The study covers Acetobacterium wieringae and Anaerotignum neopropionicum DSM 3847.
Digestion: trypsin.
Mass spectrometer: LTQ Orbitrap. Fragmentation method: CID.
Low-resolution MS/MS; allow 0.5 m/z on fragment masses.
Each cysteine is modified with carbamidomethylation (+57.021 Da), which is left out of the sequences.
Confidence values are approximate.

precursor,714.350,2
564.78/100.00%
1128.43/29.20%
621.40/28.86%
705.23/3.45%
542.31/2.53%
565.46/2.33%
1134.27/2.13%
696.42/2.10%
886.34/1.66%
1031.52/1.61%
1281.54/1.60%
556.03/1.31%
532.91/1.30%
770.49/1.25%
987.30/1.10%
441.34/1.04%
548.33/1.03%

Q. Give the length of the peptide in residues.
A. It has 12 residues.

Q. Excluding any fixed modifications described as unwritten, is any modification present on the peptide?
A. Yes, it bears oxidation on M6.

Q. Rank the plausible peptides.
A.
1) GEIPNM(ox)DITFFK: firm, 99%

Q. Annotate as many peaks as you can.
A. 542.31 y4 | 564.78 y9(2+) | 621.40 y10(2+) | 705.23 prec-H2O(2+) | 886.34 b8 | 1128.43 y9 | 1134.27 b10 | 1281.54 b11

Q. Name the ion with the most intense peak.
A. m/z 564.78 is due to y9(2+), that is, the last 9 residues (PNMDITFFK), charge 2+.

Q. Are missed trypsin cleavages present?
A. Missed sites: 0.

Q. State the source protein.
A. adenosylhomocysteine nucleosidase (FXB42_12430, A0A5D0WLG1, Acetobacterium wieringae), residues 109 to 120; the same sequence is also encoded elsewhere (other genes: 2).